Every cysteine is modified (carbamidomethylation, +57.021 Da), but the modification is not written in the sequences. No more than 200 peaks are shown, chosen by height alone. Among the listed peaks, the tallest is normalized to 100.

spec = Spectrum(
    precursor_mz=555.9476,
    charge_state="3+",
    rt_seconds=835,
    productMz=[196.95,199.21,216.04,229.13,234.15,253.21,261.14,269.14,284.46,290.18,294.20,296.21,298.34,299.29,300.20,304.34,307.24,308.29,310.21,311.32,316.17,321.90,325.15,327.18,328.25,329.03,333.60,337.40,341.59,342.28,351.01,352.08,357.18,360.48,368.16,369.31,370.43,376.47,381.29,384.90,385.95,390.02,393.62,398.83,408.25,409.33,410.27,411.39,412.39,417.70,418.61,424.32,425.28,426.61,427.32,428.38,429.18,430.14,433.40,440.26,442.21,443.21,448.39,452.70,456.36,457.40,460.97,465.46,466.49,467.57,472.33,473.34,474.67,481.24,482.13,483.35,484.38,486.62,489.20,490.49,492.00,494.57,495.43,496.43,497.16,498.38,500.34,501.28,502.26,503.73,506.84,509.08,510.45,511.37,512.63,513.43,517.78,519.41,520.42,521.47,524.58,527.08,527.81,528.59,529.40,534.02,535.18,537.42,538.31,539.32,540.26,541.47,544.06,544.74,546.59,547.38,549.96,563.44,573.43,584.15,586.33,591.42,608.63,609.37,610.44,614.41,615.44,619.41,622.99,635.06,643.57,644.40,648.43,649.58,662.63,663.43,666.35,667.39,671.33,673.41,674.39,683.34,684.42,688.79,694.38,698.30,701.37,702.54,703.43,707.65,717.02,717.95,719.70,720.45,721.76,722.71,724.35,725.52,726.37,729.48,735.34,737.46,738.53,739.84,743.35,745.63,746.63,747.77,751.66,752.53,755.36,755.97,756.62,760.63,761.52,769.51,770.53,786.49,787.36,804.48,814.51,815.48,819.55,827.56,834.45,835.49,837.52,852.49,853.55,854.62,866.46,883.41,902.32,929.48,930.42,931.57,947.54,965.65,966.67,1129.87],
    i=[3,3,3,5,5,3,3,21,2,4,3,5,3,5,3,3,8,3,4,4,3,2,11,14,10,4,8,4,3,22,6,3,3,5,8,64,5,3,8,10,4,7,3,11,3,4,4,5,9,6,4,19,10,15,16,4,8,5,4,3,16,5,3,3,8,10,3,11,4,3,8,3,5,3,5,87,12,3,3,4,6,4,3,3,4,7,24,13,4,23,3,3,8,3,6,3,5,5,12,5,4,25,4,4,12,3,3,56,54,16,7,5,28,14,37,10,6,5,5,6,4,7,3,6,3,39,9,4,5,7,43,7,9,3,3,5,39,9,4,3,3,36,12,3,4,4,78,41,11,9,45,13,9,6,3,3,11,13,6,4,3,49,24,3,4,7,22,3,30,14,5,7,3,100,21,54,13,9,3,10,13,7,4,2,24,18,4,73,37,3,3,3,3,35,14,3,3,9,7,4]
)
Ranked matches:
  RNASAGGSLDAERFSK - 0.99
Molecular formula: C68H112N24O25
Mass error: -1.2 ppm
Intensity explained: 47%
Cleavages seen: 11 of 15
Source protein: Surfactin synthase subunit 1 (srfAA, P27206)
Location: 214-229
Taxon: Bacillus subtilis
Measured neutral mass: 1664.821 Da
Assigned peaks: 342.28 b3, 369.31 y6^2+, 381.29 y3, 398.83 b9-H2O^2+, 456.36 b10-H2O^2+, 465.46 b10^2+, 483.35 y8^2+, 500.34 b5, 527.08 y9^2+, 537.42 y4, 614.41 b7, 615.44 b7 iso1, 643.57 b13^2+, 648.43 y5-H2O, 649.58 y5-H2O iso1, 666.35 y5, 667.39 y5 iso1, 683.34 b8-H2O, 684.42 b8-H2O iso1, 701.37 b8, 702.54 b8 iso1, 717.02 b14^2+, 737.46 y6, 738.53 y6 iso1, 760.63 b15^2+, 814.51 b9, 815.48 b9 iso1, 834.45 y7-H2O, 852.49 y7, 853.55 y7 iso1, 929.48 b10, 930.42 b10 iso1, 965.65 y8

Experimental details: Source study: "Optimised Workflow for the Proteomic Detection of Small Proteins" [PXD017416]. The specimen is from Bacillus subtilis subsp. subtilis str. 168. Recorded for this sample: strain: 168 trp+; material: cells (intracellular proteins); extract: Lys-C digest; method: LTQ Orbitrap Elite, CID. Fragmentation = CID. MS2 resolution: low (0.5 m/z tolerance).